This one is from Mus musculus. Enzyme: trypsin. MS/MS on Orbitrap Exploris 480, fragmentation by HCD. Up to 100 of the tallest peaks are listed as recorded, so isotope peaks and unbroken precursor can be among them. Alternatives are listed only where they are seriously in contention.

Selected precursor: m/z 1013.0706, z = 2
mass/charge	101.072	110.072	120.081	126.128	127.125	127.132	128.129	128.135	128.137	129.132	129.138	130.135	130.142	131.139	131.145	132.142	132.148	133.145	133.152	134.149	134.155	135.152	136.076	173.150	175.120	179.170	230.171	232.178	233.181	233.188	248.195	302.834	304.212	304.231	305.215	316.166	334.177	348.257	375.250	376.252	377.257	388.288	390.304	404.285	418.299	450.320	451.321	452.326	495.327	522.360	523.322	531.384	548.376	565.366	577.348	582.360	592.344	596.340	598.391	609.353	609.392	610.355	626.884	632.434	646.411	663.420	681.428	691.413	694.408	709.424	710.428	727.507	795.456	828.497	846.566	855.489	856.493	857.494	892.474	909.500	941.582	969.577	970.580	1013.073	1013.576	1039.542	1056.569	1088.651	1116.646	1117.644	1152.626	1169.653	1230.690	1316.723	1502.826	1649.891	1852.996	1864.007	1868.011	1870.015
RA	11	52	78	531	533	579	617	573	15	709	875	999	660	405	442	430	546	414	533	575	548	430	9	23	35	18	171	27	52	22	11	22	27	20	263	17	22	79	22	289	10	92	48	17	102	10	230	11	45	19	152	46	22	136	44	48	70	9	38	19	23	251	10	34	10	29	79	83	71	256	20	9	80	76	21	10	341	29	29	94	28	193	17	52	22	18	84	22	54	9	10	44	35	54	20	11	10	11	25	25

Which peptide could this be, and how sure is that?
[TMTpro]-AFSVFLFNTENK[TMTpro] (prob. 99%)

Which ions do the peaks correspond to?
y1 +K[TMTpro]	451.321
y2 +N	565.366
y3 +E	694.408
y4 +T	795.456
y5 +N	909.500
y6 +F	1056.569
y7 +L	1169.653
y8 +F	1316.723
y10 +SV	1502.826
y11 +F	1649.891
b1 +[TMTpro]-A	376.252
b2 +F	523.322
b3 +S	610.355
b4 +V	709.424
b5 +F	856.493
b6 +L	969.577
b7 +F	1116.646
b8 +N	1230.690
y5-NH3	892.474
y6-NH3	1039.542
y7-NH3	1152.626
b3-H2O	592.344
b4-H2O	691.413
a1	348.257
a2	495.327
a3	582.360
a4	681.428
a5	828.497
a6	941.582
a7	1088.651
precursor^2	1013.073
int. FSV-H2O	316.166
int. FSV	334.177
immonium F	120.081
tag ion	305.215
reporter	126.128
reporter	127.125
reporter	127.132
reporter	128.129
reporter	128.135
reporter	128.137
reporter	129.132
reporter	129.138
reporter	130.135
reporter	130.142
reporter	131.139
reporter	131.145
reporter	132.142
reporter	132.148
reporter	133.145
reporter	133.152
reporter	134.149
reporter	134.155
reporter	135.152
b1+i	377.257
y1+i	452.326
b4+i	710.428
b5+i	857.494
b6+i	970.580
precursor^2+i	1013.576
b7+i	1117.644

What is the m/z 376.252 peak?
Peak m/z 376.252 -> b1: the first residue (A), charge 1+.

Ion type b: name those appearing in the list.
b1, b2, b3, b4, b5, b6, b7 and b8.